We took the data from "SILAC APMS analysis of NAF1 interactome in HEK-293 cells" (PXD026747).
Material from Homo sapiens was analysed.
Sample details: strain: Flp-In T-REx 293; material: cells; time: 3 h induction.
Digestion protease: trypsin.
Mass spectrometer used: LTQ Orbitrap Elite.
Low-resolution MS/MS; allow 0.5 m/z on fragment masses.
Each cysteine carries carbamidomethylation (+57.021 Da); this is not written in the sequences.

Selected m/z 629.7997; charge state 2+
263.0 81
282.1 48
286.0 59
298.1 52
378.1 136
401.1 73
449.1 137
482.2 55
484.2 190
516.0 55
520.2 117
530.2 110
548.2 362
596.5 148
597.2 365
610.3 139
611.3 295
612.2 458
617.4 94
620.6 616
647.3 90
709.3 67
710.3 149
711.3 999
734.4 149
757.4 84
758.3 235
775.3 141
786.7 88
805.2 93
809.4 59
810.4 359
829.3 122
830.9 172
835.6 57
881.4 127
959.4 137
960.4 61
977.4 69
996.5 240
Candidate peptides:
  FDDAVVQSDMK(+4.03) [almost certain]
Modifications: a SILAC label on K11
Molecular formula: C53H79[2H]4N13O20S
Monoisotopic mass: 1257.5849 Da
Explained intensity: 66%
Backbone bonds with an ion: 7 of 10
Protein match: Heat shock cognate 71 kDa protein (HSPA8, P11142)
Residues: 78-88
Taxon: Homo sapiens
Explained peaks: y2 at 282.1, y4 at 484.2, y5 at 612.2, y6 at 711.3, y7 at 810.4, y8 at 881.4, y9 at 996.5, b2 at 263.0, b3 at 378.1, b4 at 449.1, b5 at 548.2, b6 at 647.3, b7 at 775.3, b9 at 977.4, b5-18 at 530.2, b7-17 at 758.3, b9-18 at 959.4, a5 at 520.2, prec-18(2+) at 620.6